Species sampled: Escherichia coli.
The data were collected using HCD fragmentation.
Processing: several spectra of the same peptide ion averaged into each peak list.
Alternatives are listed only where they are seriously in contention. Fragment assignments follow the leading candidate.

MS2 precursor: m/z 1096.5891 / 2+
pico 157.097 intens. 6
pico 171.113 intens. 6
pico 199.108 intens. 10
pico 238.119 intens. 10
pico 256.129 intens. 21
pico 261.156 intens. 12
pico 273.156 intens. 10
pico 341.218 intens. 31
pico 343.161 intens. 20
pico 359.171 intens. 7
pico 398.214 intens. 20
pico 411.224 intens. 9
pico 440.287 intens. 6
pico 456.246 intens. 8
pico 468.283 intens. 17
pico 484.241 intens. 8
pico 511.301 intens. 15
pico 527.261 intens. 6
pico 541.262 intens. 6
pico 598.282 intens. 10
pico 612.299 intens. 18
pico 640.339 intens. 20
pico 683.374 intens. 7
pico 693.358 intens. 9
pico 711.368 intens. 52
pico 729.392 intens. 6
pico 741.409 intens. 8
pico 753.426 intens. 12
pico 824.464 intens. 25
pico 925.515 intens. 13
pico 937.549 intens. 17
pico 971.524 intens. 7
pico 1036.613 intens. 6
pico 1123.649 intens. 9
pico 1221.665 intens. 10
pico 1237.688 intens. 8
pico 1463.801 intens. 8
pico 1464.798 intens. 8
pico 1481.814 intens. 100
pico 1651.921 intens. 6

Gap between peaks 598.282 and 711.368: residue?
Subtraction gives 113.086, which matches the residue mass of leucine or isoleucine (L/I) (113.084).

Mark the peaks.
m/z 261.16: y3 +GGK
m/z 398.21: y4 +H
m/z 511.30: y5 +L
m/z 640.34: y6 +E
m/z 753.43: y7 +L
m/z 824.46: y8 +A
m/z 937.55: y9 +I
m/z 1036.61: y10 +V
m/z 1123.65: y11 +S
m/z 1237.69: y12 +N
m/z 1481.81: y14 +PF
m/z 741.41: y14^2
m/z 1651.92: y16 +GL
m/z 925.52: y18^2 +PT
m/z 157.10: b2 +VG
m/z 343.16: b4 +AD
m/z 541.26: b6 +PT
m/z 598.28: b7 +G
m/z 711.37: b8 +L
m/z 1463.80: y14-H2O
m/z 1464.80: y14-NH3
m/z 693.36: b8-H2O
m/z 683.37: a8
m/z 171.11: int GL
m/z 199.11: int PT
m/z 238.12: int PTG-H2O
m/z 256.13: int PTG
m/z 359.17: int PFN

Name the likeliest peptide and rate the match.
1) VGADPTGLPFNSVIALELHGGK - very high, 99%